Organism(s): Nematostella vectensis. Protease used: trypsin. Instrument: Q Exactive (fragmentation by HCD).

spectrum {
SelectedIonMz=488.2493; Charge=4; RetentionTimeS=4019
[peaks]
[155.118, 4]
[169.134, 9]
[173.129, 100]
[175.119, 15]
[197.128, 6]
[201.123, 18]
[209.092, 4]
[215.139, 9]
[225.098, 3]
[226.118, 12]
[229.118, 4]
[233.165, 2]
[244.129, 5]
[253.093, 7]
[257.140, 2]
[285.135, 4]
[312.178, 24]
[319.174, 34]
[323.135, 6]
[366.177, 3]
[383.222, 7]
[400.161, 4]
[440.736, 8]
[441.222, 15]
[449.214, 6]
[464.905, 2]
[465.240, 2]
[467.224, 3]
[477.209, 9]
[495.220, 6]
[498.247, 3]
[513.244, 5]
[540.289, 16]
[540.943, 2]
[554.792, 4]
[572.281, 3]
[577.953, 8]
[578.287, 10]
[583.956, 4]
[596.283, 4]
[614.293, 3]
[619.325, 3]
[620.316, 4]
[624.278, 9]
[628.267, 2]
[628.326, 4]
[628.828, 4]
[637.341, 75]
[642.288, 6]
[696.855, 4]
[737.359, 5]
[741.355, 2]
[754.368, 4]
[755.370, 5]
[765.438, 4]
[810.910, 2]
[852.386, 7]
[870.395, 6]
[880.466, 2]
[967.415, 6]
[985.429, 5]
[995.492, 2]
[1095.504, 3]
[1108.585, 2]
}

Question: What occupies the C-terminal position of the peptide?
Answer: R = arginine.

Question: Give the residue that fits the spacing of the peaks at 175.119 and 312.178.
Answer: The step is 137.059; histidine (H) has residue mass 137.059 and matches it.

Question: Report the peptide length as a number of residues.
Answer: The peptide has 16 residues.

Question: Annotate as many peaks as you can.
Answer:
175.12: y1
312.18: y2
441.22: y3
540.29: y4
637.34: y5
319.17: y5++
765.44: y6
383.22: y6++
880.47: y7
440.74: y7++
995.49: y8
498.25: y8++
1108.59: y9
554.79: y9++
628.33: y10++
696.86: y11++
464.91: y11+++
754.37: y12++
810.91: y13++
540.94: y13+++
583.96: y14+++
201.12: b2
619.33: y5-H2O
620.32: y5-NH3
173.13: a2
169.13: internal PV-CO
197.13: internal PV
225.10: internal DH-CO
229.12: internal VE
244.13: internal DK
253.09: internal DH
257.14: internal HF-CO
285.14: internal HF
366.18: internal LDH
400.16: internal DHF
495.22: internal ELDH
513.24: internal LDHF
465.24: y11+++ iso1
628.83: y10++ iso1

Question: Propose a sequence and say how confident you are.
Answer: TVELDHFLDDKPVEHR (confident, 99%)

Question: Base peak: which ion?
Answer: For m/z 173.129, the assignment is a2: the first 2 residues (TV), charge 1+, minus CO.

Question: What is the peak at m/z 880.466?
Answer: m/z: 880.466 | Ion: y7 | Description: the last 7 residues (DKPVEHR), charge 1+

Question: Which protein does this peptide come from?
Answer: Gelsolin-like domain-containing protein (NEMVEDRAFT_v1g98719, A7RZ87), residues 117 to 132.

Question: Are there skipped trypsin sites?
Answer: Zero missed sites.